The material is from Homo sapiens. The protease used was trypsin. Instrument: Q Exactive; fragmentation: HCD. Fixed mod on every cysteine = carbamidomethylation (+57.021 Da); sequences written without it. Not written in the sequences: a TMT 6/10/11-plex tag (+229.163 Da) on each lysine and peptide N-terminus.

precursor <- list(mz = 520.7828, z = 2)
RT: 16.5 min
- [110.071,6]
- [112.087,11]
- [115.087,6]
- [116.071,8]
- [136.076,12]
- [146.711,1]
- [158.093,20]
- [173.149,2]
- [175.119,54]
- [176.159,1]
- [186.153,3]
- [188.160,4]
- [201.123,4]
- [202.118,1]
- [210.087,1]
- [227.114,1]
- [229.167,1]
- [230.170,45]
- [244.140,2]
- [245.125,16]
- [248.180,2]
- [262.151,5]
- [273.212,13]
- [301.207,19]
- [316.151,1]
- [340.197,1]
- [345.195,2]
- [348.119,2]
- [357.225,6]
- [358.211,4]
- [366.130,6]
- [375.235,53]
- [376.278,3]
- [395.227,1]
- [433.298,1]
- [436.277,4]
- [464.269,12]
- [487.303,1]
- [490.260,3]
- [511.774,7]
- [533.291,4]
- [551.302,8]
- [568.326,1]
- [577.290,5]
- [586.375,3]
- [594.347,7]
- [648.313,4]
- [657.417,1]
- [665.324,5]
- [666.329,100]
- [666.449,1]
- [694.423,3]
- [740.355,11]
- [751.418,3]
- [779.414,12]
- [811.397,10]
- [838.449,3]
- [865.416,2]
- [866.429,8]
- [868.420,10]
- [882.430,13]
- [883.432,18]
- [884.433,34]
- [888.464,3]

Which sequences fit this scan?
{"AYSDLSR": "99%"}

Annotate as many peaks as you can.
175.119 [y1]; 262.151 [y2]; 375.235 [y3]; 490.260 [y4]; 577.290 [y5]; 740.355 [y6]; 301.207 [b1]; 464.269 [b2]; 551.302 [b3]; 666.329 [b4]; 779.414 [b5]; 158.093 [y1-NH3]; 244.140 [y2-H2O]; 245.125 [y2-NH3]; 357.225 [y3-H2O]; 358.211 [y3-NH3]; 533.291 [b3-H2O]; 648.313 [b4-H2O]; 273.212 [a1]; 436.277 [a2]; 751.418 [a5]; 511.774 [parent-H2O^2+]; 201.123 [int LS]; 316.151 [int SDL]; 348.119 [int YSD-H2O]; 366.130 [int YSD]; 112.087 [immonium R-NH3]; 136.076 [immonium Y]; 230.170 [tag ion]

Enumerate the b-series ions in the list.
b1, b2, b3, b4 and b5.

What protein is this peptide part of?
Serum amyloid P-component (APCS, P02743), residues 58 to 64.

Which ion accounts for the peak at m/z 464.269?
At m/z 464.269 the ion is b2, which denotes the first 2 residues (AY), charge 1+.